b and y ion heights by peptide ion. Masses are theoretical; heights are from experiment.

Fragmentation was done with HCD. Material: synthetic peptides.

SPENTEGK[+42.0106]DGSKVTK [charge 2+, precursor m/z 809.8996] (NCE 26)
147.113 : 20 (y1), 185.092 : 19 (b2), 248.160 : 74 (y2), 314.135 : 30 (b3), 347.229 : 26 (y3),
428.178 : 28 (b4), 475.324 : 7 (y4), 529.225 : 27 (b5), 619.377 : 58 (y6), 653.336 : 40 (y12++),
658.268 : 40 (b6), 686.323 : 19 (b13++), 717.857 : 74 (y13++), 734.404 : 48 (y7), 736.847 : 33 (b14++),
766.384 : 70 (y14++), 885.395 : 15 (b8), 904.510 : 18 (y8), 961.531 : 100 (y9), 1000.422 : 52 (b9),
1090.574 : 53 (y10), 1191.622 : 42 (y11), 1272.570 : 10 (b12), 1305.664 : 44 (y12), 1371.639 : 34 (b13),
1434.707 : 22 (y13), 1472.686 : 6 (b14)

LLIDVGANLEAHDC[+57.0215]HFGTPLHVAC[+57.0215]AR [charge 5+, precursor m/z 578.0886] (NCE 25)
227.175 : 88 (b2), 340.259 : 4 (b3), 357.179 : 8 (y6++), 406.187 : 1 (y3), 455.286 : 6 (b4),
462.248 : 8 (y8++), 477.224 : 13 (y4), 509.243 : 10 (y13+++), 541.282 : 6 (y10++), 547.586 : 3 (y14+++),
554.355 : 3 (b5), 576.292 : 14 (y5), 593.272 : 6 (y15+++), 614.816 : 6 (y11++), 616.951 : 14 (y16+++),
659.965 : 23 (y17+++), 683.346 : 1 (y12++), 697.660 : 13 (y18+++), 713.351 : 4 (y6), 735.674 : 29 (y19+++),
759.353 : 17 (y20+++), 763.361 : 4 (y13++), 778.360 : 100 (y21+++), 796.456 : 3 (b8), 811.383 : 38 (y22+++),
820.875 : 3 (y14++), 849.725 : 40 (y23+++), 889.404 : 3 (y15++), 923.488 : 5 (y8), 924.923 : 4 (y16++),
989.444 : 3 (y17++), 1081.557 : 1 (y10)

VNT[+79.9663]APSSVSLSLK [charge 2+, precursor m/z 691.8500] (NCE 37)
147.113 : 9 (y1), 214.119 : 19 (b2), 260.197 : 5 (y2), 347.229 : 11 (y3), 395.133 : 9 (b3),
459.269 : 18 (y9++), 460.313 : 7 (y4), 494.787 : 1 (y10++), 547.345 : 19 (y5), 646.413 : 7 (y6),
733.445 : 11 (y7), 820.477 : 18 (y8), 917.530 : 100 (y9), 988.567 : 15 (y10)